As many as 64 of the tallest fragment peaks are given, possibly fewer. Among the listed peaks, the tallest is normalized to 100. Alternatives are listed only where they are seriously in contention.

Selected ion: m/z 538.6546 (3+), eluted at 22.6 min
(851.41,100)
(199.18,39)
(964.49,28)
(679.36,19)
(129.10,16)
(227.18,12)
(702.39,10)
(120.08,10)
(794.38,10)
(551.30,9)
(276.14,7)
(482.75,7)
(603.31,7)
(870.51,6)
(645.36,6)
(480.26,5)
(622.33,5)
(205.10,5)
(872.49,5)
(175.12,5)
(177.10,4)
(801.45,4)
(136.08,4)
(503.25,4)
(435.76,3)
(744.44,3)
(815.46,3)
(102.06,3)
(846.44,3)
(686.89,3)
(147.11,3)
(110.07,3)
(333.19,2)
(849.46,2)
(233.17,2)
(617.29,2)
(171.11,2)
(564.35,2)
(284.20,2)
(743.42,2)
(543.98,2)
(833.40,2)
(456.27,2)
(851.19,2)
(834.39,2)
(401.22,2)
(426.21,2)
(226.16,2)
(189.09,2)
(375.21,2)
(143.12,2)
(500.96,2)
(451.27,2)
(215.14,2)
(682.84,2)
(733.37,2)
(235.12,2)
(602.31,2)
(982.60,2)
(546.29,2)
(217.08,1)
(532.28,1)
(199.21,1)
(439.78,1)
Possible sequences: {"KLFQAGVPKVEIER": "90%"}
PTMs: none; Formula: C74H124N20O20; Share of listed intensity explained: 10%; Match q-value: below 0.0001; Order not shown by the fragments: F3-G6, P8-V10, E11-E13
Assigned peaks: F immonium 120.08, y7 870.51, b6 645.36, y1 175.12, y7^2 435.76, b7 744.44, E immonium 102.06, y12^2 686.89, y13^2 743.42, y4 546.29
Further peaks fit a co-eluting peptide: RQMSVSTFEEITKSEPER [z=4] - y3 401.22, b5 602.31, y5 617.29, y7 846.44

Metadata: Sample from Acididesulfobacillus acetoxydans. The sample: strain: DSM 29876; material: cells; medium: anoxic basal medium with glycerol and yeast extract; time: mid-exponential phase; treatment: sulfate as electron acceptor (20 mM sulfate). Cleavage enzyme: trypsin. Which instrument and fragmentation? Orbitrap Exploris 480 and HCD.